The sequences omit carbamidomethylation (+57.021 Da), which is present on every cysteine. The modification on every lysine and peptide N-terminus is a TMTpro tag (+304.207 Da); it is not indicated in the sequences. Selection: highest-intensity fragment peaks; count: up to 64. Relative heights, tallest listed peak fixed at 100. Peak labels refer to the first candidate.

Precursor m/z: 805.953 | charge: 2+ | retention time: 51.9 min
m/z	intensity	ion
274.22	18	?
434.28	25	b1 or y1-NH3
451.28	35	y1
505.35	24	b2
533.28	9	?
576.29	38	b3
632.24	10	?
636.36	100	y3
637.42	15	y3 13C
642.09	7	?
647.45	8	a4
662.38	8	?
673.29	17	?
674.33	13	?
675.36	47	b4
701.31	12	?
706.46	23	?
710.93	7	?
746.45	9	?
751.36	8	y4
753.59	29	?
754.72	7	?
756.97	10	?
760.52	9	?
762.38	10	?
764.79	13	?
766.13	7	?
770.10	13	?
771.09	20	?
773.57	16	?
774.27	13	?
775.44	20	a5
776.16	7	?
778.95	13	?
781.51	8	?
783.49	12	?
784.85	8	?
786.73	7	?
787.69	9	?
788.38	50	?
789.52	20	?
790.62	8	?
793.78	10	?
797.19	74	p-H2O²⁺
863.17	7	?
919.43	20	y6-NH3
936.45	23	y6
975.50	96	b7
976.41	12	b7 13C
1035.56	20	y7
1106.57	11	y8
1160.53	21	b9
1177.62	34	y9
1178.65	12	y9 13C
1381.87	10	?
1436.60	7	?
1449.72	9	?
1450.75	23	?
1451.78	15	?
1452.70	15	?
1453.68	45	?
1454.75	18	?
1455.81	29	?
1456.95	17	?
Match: EAAVQGDGQK
Probability correct: 0.99
Modified residues: only the fixed ones
Molecular formula: C56[13C]14H117N15[15N]4O23
Intensity explained: 51%
Bonds covered: 7 of 9
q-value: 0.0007
From protein: Little elongation complex subunit 1 (ICE1, Q9Y2F5)
Residues: 974-983
Taxon: Homo sapiens
Order taken from the database: Q5-G6, G8-Q9

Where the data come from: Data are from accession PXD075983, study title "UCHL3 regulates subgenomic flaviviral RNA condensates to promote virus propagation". Biological source: Homo sapiens. Recorded for this sample: strain: HEK293; material: streptavidin pulldown of cell lysate; extract: biotinylated proteins (BASU proximity labelling, streptavidin enrichment); mixed conditions: ZIKV sfRNA-BoxB or control RNA motif, Zika virus or mock infection. Proteins were proteolysed with trypsin. Peptides were fragmented with CID and the spectra were recorded on Q Exactive HF. Fragment tolerance: 0.5 m/z.